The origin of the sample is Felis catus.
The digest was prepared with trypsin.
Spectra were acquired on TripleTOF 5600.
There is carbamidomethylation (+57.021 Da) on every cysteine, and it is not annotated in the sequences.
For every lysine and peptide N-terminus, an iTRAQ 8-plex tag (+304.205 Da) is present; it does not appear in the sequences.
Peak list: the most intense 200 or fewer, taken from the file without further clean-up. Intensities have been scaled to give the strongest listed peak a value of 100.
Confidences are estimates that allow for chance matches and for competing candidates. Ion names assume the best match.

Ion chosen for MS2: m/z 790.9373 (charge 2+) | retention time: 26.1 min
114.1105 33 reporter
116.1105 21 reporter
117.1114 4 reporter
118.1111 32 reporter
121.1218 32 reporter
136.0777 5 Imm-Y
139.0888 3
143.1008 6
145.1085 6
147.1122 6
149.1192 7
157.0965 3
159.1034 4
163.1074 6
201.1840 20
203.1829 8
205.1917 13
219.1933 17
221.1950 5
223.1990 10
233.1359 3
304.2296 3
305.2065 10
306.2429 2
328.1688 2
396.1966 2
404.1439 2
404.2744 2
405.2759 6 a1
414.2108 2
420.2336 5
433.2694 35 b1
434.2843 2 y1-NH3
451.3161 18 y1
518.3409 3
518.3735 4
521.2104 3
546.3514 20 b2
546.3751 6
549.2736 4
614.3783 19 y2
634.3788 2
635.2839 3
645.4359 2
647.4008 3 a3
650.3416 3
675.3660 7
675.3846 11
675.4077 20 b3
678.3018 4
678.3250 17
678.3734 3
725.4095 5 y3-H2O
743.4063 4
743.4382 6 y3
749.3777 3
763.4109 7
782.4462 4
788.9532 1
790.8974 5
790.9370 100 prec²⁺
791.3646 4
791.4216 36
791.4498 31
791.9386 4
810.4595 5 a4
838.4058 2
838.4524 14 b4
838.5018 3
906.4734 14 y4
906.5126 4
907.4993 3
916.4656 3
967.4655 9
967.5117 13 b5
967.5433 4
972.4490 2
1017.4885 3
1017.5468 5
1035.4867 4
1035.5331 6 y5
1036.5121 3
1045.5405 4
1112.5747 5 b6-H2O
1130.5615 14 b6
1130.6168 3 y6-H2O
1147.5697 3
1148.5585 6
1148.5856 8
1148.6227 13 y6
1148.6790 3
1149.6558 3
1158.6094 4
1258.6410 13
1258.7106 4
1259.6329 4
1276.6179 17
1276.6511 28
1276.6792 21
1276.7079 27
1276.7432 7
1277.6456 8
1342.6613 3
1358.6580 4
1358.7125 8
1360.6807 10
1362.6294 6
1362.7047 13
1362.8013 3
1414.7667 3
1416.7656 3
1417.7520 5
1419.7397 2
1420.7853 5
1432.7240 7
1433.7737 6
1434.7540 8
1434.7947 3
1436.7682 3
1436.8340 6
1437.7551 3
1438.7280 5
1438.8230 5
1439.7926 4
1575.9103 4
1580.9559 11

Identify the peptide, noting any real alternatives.
QIEYEYK (99%)